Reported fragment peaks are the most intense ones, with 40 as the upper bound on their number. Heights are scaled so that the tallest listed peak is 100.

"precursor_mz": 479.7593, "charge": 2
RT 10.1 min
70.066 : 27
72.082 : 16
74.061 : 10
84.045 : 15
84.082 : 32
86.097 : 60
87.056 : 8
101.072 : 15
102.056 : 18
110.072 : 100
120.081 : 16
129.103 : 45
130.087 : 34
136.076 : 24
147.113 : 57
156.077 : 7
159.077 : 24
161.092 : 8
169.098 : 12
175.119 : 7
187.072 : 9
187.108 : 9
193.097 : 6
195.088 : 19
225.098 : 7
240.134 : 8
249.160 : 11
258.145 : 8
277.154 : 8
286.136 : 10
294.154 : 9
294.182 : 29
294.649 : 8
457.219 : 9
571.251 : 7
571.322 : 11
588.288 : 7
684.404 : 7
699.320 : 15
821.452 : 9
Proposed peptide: HGVYNQIK, probability 99%
Elemental formula: C43H67N13O12 | Matched intensity: 65% | Bonds covered: 7 of 7 | Neutral mass: 957.504 Da
Marked peaks: V immonium at 72.082, Q-NH3 immonium at 84.045, K-NH3 immonium at 84.082, L/I immonium at 86.097, N immonium at 87.056, Q immonium at 101.072, H immonium at 110.072, y1-H2O at 129.103, y1-NH3 at 130.087, Y immonium at 136.076, y1 at 147.113, b2 at 195.088, b5^2+ at 286.136, b3 at 294.154, b4 at 457.219, b6 at 699.320, y7 at 821.452

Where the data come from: Protease for the digest: trypsin. The fragmentation method was HCD.